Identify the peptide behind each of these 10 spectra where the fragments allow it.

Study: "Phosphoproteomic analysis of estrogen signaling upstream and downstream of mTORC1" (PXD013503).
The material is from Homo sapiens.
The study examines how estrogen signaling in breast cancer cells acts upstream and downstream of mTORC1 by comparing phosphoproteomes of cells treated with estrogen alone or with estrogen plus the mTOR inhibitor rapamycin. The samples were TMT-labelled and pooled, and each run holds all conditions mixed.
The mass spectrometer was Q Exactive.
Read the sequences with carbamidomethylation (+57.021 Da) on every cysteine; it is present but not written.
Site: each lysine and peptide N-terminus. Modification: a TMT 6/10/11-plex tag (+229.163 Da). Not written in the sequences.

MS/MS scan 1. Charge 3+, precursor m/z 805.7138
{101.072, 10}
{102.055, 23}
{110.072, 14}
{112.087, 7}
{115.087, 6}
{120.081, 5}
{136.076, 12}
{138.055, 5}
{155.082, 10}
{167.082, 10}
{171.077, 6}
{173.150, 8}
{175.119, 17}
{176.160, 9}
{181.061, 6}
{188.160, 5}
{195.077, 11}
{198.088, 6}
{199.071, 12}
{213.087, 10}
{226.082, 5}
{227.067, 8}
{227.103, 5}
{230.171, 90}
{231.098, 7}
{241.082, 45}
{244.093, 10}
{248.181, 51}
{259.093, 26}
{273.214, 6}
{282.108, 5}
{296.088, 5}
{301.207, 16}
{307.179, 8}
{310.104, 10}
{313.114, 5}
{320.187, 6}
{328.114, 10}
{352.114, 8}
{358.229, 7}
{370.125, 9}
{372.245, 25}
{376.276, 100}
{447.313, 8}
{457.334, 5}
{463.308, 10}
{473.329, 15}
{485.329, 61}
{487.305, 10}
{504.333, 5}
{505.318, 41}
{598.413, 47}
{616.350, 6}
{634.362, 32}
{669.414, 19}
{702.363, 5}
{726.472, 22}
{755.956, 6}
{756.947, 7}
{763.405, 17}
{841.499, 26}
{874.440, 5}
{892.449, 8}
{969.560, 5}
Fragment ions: 376.276 [y_1]; 230.171 [whole tag]; 485.329 [b_3]; 598.413 [b_4]; 241.082 [int(EE-H2O)]; 505.318 [y_2]; 634.362 [y_3]; 841.499 [b_6]; 259.093 [int(EE)]; 372.245 [b_2]; 102.055 [Imm-E]; 726.472 [b_5]; 763.405 [y_4]; 301.207 [b_1]; 244.093 [int(QD)]; 487.305 [y_2-H2O]; 101.072 [Imm-Q]; 892.449 [y_5]; 231.098 [int(EE-CO)]; 273.214 [a_1]; 616.350 [y_3-H2O]; 969.560 [b_7]; 874.440 [y_5-H2O]; 457.334 [a_3]
Rank 1: AALIQDQS(+79.97)EEEEEEEK
Confidence: 0.99

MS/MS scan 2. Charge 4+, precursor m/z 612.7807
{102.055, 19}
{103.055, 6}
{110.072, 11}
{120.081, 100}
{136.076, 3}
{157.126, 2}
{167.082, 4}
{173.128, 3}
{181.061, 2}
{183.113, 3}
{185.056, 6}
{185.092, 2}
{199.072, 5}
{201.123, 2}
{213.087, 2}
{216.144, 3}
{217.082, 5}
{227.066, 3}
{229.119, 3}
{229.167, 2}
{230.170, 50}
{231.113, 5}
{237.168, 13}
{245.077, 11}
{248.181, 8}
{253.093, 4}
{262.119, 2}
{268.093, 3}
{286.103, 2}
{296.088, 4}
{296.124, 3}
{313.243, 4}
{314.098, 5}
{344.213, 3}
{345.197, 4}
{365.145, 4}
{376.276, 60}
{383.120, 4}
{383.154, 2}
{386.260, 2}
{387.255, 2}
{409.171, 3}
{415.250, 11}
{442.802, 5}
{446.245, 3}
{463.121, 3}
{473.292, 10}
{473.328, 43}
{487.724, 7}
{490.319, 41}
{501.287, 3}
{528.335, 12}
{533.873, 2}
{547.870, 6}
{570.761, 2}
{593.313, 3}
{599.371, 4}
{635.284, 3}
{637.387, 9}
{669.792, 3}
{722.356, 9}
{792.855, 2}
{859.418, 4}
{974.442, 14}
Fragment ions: 120.081 [Imm-F]; 376.276 [y_1]; 230.170 [whole tag]; 490.319 [y_2]; 102.055 [Imm-E]; 974.442 [b_6]; 110.072 [Imm-H]; 245.077 [int(DE)]; 473.292 [y_2-NH3]; 722.356 [b_4]; 637.387 [y_3]; 487.724 [b_6(2+)]; 199.072 [int(ES-H2O)]; 217.082 [int(ES)]; 859.418 [b_5]; 345.197 [b_1]; 253.093 [int(HD)]; 227.066 [int(DE-H2O)]; 593.313 [b_3]; 229.119 [int(ID)]; 446.245 [b_2]; 173.128 [int(SI-CO)]; 183.113 [int(SI-H2O)]; 635.284 [b_9-H3PO4(2+)]; 792.855 [b_12-H3PO4(2+)]; 185.092 [int(DP-CO)]; 262.119 [int(FN)]; 213.087 [int(DP)]; 201.123 [int(SI)]; 570.761 [b_8-H3PO4(2+)]
Rank 1: DTFEHDPS(+79.97)ESIDEFNK
Confidence: 0.90
Competing matches: DTFEHDPSES(+79.97)IDEFNK - 0.05

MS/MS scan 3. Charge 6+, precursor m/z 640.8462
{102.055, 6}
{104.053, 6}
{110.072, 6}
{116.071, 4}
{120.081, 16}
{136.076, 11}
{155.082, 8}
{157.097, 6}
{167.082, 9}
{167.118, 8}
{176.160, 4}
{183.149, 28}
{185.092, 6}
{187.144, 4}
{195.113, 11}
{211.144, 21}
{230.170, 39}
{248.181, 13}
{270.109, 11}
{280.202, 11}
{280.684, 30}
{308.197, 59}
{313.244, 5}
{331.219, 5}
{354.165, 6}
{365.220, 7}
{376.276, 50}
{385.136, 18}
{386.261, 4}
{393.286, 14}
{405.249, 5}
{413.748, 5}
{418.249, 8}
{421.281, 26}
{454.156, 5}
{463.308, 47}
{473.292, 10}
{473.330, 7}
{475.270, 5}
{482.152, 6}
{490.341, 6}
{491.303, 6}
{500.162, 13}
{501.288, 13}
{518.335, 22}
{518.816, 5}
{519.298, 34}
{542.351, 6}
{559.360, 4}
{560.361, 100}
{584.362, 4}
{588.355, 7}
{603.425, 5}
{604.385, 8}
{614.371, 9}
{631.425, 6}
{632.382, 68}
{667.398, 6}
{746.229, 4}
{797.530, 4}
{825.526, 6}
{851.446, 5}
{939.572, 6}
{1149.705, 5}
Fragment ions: none made
Rank 1: no confident match

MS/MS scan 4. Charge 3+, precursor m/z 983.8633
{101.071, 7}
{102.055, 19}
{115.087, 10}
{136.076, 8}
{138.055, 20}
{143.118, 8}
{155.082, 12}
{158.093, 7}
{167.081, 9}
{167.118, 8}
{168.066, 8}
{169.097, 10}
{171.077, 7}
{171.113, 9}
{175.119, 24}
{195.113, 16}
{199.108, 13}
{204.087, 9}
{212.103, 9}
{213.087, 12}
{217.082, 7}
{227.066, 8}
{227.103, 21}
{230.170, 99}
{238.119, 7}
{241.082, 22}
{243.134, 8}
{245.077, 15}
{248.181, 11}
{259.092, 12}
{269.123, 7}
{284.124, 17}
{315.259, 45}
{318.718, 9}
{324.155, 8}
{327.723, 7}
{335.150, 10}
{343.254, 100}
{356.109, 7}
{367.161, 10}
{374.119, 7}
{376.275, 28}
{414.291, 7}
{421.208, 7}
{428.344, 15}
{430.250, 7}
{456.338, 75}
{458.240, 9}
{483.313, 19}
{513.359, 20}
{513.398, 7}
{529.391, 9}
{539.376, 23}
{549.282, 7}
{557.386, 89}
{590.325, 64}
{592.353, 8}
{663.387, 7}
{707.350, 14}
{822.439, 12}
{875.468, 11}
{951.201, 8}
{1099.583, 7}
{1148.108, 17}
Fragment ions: none made
Rank 1: no confident match

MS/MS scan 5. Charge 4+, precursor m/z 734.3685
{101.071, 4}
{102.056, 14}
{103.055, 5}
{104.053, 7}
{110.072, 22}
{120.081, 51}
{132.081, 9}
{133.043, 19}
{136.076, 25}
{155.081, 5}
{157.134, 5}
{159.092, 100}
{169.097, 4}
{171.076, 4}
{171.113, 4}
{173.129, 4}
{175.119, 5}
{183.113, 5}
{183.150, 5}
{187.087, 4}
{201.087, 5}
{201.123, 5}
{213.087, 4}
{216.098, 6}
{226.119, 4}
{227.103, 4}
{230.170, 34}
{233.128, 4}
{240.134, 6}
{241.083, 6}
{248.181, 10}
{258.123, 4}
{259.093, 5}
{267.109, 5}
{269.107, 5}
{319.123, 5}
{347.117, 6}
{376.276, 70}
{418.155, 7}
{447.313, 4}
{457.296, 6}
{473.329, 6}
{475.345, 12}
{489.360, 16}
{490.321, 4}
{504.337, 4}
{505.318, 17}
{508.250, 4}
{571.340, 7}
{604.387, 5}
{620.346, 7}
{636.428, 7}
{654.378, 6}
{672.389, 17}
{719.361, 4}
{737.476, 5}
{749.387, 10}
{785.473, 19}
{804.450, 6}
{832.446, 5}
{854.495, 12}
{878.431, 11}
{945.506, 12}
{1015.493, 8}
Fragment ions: 159.092 [Imm-W]; 376.276 [y_1]; 230.170 [whole tag]; 110.072 [Imm-H]; 785.473 [b_5]; 133.043 [Imm-C(cam)]; 672.389 [b_4]; 505.318 [y_2]; 102.056 [Imm-E]; 945.506 [b_6]; 878.431 [y_5]; 749.387 [y_4]; 1015.493 [y_6]; 571.340 [b_3]; 104.053 [Imm-M]; 418.155 [int(CWA)]; 620.346 [y_3]; 241.083 [int(EE-H2O)]; 347.117 [int(CW)]; 654.378 [b_4-H2O]; 216.098 [int(NT)]; 457.296 [b_2]; 201.123 [int(SI)]; 183.113 [int(SI-H2O)]; 319.123 [int(CW-CO)]; 259.093 [int(EE)]; 267.109 [int(HE)]; 269.107 [int(MH)]; 508.250 [y_6(2+)]; 171.113 [int(IG)]; 173.129 [int(SI-CO)]; 258.123 [int(WA)]
Rank 1: NLNTLCWAIGSISGAMHEEDEK isolated at M+1
Confidence: 0.99

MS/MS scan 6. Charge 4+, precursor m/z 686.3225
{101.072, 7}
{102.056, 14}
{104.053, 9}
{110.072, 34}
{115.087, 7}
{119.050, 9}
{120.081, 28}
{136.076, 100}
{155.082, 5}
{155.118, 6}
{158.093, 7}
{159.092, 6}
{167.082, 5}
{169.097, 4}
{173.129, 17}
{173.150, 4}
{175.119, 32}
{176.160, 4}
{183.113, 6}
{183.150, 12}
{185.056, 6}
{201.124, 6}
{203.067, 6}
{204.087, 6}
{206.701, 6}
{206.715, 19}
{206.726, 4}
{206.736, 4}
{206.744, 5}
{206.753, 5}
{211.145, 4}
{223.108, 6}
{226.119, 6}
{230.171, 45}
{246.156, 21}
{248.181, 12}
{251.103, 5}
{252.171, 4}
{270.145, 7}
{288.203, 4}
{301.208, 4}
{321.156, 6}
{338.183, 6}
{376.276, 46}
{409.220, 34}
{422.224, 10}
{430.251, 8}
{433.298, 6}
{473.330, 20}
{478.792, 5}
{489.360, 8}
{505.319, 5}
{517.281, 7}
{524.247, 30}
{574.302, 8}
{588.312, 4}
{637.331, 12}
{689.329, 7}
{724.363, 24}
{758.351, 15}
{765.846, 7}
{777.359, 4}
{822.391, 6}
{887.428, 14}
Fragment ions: none made
Rank 1: no reliable match

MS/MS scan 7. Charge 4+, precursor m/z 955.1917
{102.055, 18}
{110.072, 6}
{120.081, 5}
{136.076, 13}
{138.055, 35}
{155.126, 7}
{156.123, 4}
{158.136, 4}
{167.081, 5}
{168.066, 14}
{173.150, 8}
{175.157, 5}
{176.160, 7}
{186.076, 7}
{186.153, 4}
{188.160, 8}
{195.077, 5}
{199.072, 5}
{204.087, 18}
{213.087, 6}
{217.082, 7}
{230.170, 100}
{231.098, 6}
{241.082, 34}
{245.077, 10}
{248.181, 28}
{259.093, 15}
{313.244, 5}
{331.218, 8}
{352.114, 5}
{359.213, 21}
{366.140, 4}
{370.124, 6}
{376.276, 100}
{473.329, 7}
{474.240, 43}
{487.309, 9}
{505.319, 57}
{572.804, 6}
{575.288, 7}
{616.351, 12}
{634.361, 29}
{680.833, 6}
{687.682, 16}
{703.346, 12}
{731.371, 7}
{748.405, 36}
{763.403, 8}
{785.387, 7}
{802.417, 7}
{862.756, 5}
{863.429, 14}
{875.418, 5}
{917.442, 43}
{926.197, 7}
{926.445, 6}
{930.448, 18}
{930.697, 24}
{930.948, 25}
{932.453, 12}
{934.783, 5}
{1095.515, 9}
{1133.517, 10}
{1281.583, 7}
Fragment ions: none made
Rank 1: no peptide assigned

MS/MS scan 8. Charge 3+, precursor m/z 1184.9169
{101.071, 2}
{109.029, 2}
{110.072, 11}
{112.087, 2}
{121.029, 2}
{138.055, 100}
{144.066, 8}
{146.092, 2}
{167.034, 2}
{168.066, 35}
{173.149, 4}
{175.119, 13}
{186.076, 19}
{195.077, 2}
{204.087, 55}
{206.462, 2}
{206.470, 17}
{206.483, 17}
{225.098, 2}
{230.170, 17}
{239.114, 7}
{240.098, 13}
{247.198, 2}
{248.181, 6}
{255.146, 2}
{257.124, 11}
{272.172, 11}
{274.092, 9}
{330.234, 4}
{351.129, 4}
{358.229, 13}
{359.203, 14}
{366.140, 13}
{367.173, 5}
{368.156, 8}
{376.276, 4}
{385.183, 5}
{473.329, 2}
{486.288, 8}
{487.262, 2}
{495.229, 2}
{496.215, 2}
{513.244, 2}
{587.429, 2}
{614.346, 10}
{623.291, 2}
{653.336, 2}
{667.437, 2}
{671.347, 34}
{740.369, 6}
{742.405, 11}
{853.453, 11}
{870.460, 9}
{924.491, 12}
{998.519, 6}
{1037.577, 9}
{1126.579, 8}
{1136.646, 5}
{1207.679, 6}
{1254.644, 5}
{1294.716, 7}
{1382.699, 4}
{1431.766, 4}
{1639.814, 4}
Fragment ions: none made
Rank 1: no peptide assigned

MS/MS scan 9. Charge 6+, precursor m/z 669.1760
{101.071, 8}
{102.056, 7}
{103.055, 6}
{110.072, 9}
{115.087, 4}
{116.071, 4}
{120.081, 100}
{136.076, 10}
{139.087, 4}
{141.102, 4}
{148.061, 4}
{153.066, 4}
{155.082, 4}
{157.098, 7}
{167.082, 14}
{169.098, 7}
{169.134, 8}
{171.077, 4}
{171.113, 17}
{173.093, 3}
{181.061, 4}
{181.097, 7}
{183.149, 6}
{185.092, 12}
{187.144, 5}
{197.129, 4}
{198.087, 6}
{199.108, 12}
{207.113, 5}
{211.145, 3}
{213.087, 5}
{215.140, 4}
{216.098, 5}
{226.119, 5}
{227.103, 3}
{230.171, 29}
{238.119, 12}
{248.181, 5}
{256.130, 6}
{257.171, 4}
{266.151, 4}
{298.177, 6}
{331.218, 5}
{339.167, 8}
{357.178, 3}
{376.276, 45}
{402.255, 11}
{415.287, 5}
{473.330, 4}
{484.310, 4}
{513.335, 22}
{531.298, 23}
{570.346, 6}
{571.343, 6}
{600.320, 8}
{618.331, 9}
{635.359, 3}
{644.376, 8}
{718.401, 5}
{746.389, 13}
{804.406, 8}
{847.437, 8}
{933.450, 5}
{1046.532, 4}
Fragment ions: none made
Rank 1: no confident match

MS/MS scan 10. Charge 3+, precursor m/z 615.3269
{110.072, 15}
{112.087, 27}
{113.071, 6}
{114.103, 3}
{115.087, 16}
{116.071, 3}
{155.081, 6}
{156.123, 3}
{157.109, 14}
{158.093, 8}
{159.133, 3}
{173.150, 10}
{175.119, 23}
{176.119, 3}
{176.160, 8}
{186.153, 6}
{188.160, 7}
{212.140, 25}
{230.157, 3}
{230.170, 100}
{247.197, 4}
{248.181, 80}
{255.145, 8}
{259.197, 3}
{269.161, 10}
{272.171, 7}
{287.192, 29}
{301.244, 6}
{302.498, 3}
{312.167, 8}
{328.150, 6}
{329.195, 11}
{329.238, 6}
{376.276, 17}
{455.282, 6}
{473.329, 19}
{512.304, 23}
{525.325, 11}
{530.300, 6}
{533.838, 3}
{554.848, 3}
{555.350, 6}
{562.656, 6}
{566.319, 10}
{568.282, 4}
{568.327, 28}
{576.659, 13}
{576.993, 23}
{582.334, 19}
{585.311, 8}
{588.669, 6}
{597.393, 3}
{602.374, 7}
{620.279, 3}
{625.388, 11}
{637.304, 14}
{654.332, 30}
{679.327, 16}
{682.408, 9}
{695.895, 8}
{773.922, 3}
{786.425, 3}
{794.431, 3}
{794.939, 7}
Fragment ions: 230.170 [whole tag]; 654.332 [y_6-H3PO4]; 287.192 [b_1]; 112.087 [Imm-R-NH3]; 512.304 [b_4]; 175.119 [y_1]; 582.334 [prec-H3PO4(3+)]; 157.109 [y_1-H2O]; 625.388 [b_5]; 329.195 [y_3]; 682.408 [b_6]; 585.311 [y_5]; 312.167 [y_3-NH3]; 158.093 [y_1-NH3]; 255.145 [y_2-NH3]; 272.171 [y_2]; 455.282 [b_3]; 568.282 [y_5-NH3]; 259.197 [a_1]; 597.393 [a_5]
Rank 1: GPAGLGPRRS(+79.97)QQGPR isolated at M+1
Confidence: 0.99